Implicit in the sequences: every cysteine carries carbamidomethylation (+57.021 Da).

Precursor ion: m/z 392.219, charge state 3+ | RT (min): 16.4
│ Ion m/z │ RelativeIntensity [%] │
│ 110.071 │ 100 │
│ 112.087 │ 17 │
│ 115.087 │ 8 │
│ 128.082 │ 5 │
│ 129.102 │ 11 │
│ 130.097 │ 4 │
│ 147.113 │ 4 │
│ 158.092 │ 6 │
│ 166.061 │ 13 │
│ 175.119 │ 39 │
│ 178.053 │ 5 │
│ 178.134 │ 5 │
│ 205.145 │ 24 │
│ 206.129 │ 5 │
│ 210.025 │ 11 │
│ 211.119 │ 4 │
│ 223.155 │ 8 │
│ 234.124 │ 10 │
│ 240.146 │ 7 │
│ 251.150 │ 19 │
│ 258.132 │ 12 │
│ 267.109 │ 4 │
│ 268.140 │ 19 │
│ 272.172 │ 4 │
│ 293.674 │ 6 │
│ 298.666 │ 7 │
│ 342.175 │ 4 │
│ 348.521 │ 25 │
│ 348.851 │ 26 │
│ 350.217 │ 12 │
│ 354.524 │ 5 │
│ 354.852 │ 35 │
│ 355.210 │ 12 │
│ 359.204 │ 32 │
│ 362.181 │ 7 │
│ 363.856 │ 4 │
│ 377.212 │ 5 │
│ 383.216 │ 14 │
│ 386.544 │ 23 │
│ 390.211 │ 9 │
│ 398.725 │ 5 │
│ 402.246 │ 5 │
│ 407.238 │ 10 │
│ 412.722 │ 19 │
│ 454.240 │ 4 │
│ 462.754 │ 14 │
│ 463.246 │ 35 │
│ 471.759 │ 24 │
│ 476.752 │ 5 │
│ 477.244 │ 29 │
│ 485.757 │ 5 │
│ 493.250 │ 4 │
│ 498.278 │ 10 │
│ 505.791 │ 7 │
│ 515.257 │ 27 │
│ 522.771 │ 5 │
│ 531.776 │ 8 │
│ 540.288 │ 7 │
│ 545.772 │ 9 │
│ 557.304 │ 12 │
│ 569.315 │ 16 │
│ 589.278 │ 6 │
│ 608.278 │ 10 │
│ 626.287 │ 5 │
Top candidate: LHE(-h2o)NIARPSR (prob. 90%)
Modifications: dehydration on E3
Monoisotopic mass: 1173.6367 Da
Share of listed intensity explained: 40%
Bonds covered: 7 of 9
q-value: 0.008
Residues the ladder does not order: A6-R7, P8-S9
Identified fragments:
imm H: 110.071
imm R-NH3: 112.087
y(1)-NH3+: 158.092
y(1)+: 175.119
a(2)+: 223.155
b(2)+: 251.150
y(5)++: 293.674
y(3)-NH3+: 342.175
y(6)++: 350.217
y(9)+++: 354.524
y(3)+: 359.204
b(3)+: 362.181
precursor-NH3+++: 386.544
y(7)-NH3++: 398.725
y(7)++: 407.238
y(8)-NH3++: 454.240
y(8)++: 462.754
y(4)-NH3+: 498.278
y(9)-NH3++: 522.771
y(5)-NH3+: 569.315

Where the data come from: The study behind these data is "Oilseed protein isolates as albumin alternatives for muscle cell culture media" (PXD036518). The study tests bulk oilseed protein isolates from rapeseed, cottonseed and soybean as cheap replacements for recombinant albumin in serum-free media for bovine muscle stem cells. The isolates were characterized by shotgun proteomics to relate their protein composition to their function in culture. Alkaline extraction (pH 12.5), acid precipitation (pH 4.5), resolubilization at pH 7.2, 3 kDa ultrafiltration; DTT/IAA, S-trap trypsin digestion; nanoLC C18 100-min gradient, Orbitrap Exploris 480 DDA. Sample details: organism: Glycine max; material: soybean protein isolate; extract: alkaline extraction, acid precipitation, soluble at pH 7.2, ultrafiltration 3 kDa. Digestion protease: trypsin. Fragmentation: HCD; instrument: Orbitrap Exploris 480.